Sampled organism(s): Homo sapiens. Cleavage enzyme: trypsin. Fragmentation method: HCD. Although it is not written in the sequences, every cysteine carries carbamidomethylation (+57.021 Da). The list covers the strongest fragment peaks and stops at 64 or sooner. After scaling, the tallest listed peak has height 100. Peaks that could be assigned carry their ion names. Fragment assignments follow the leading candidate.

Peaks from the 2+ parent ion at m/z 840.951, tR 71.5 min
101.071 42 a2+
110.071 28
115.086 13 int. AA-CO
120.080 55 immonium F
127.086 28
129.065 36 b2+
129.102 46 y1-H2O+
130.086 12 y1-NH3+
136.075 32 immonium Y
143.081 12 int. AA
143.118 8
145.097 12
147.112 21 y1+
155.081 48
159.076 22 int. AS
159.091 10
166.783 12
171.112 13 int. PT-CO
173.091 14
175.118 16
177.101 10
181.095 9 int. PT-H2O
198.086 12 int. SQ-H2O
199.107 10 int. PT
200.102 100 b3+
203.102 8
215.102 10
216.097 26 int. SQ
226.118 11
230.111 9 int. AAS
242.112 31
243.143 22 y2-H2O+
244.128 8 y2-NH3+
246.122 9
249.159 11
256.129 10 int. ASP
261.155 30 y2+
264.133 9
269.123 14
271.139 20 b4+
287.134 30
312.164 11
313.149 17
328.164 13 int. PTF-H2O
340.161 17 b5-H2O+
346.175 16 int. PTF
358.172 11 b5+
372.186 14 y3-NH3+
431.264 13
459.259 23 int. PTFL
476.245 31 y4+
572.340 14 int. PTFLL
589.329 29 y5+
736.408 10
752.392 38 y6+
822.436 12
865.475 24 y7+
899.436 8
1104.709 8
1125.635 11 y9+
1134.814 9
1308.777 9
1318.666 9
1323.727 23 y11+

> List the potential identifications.
GAAASPTFLLYLSQNK
Match probability: 99%
Alternatives: none

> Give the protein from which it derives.
T-cell surface glycoprotein CD8 alpha chain (CD8A, P01732), residues 62 to 77.